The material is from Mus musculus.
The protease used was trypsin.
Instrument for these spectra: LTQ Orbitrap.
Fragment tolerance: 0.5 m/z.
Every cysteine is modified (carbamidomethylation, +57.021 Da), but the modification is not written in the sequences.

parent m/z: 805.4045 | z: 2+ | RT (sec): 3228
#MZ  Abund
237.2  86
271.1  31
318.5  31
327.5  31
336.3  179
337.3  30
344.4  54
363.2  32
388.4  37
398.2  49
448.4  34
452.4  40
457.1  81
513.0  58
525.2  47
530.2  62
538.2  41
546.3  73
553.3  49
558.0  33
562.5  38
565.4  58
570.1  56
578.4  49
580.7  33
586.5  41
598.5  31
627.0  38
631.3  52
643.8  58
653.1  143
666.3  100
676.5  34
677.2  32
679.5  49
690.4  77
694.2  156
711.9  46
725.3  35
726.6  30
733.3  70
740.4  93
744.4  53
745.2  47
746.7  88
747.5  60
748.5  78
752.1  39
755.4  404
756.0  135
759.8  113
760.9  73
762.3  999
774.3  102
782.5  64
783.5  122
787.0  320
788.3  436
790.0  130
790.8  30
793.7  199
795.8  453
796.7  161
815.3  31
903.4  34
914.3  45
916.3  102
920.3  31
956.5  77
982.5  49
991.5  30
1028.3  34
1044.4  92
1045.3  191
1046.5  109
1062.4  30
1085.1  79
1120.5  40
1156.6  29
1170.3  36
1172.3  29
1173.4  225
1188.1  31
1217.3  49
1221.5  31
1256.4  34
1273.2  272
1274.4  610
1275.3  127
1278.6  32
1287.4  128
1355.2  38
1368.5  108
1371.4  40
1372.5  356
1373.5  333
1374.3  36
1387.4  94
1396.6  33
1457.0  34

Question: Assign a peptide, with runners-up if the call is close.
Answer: VHVTQEDFEMAVAK[+6.0201]
Assignment confidence: confident

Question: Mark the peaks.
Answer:
m/z 1274.4: y11
m/z 1373.5: y12
m/z 1173.4: y10
m/z 1045.3: y9
m/z 694.2: b6
m/z 756.0: y13^2
m/z 1287.4: b11
m/z 1275.3: y11 M+1
m/z 1046.5: y9 M+1
m/z 1368.5: b12-18
m/z 916.3: y8
m/z 666.3: a6
m/z 746.7: y13-18^2
m/z 525.2: y5
m/z 1374.3: y12 M+1
m/z 1028.3: y9-17
m/z 1256.4: y11-18
m/z 677.2: b6-17

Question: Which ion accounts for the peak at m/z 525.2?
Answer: m/z 525.2, ion y5, the last 5 residues (MAVAK), charge 1+.

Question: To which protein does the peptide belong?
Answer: 26S proteasome regulatory subunit 8 (Psmc5, P62196), residues 376 to 389.